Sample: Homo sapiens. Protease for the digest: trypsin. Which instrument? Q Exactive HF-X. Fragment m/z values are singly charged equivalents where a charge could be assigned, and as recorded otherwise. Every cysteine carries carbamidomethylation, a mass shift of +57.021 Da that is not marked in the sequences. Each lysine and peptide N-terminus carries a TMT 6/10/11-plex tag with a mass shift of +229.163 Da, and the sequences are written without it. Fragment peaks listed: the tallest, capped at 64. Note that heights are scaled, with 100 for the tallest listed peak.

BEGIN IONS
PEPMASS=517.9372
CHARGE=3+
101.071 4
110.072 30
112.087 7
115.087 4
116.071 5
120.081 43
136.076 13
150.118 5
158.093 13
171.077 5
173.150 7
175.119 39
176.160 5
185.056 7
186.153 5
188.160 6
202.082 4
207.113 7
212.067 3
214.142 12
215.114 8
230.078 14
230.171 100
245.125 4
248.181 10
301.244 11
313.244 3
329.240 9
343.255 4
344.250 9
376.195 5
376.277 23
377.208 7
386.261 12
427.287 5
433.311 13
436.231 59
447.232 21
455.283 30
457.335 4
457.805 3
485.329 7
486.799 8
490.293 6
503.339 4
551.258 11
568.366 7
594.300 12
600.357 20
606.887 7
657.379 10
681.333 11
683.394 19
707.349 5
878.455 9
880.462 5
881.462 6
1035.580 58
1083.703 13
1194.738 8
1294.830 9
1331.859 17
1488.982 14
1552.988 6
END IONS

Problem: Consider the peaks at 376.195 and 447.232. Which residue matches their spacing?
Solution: The peaks are 71.037 apart, matching alanine (A) with residue mass 71.037.

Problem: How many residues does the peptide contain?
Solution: Residues: 12.

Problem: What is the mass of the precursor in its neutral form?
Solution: Subtract 1.00728 from the m/z and multiply the result by 3: 1550.790 Da.

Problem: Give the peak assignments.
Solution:
m/z 230.171: tag ion
m/z 120.081: F immonium
m/z 175.119: y1
m/z 455.283: b2
m/z 447.232: y4
m/z 683.394: b4
m/z 158.093: y1-NH3
m/z 594.300: y5
m/z 681.333: y6
m/z 215.114: y4-H2O(2+)
m/z 112.087: R-NH3 immonium
m/z 568.366: b3
m/z 376.195: y3
m/z 427.287: a2
m/z 101.071: Q immonium
m/z 245.125: y2-NH3

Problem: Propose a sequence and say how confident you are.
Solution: PQLDSTSFANSR, probability 99%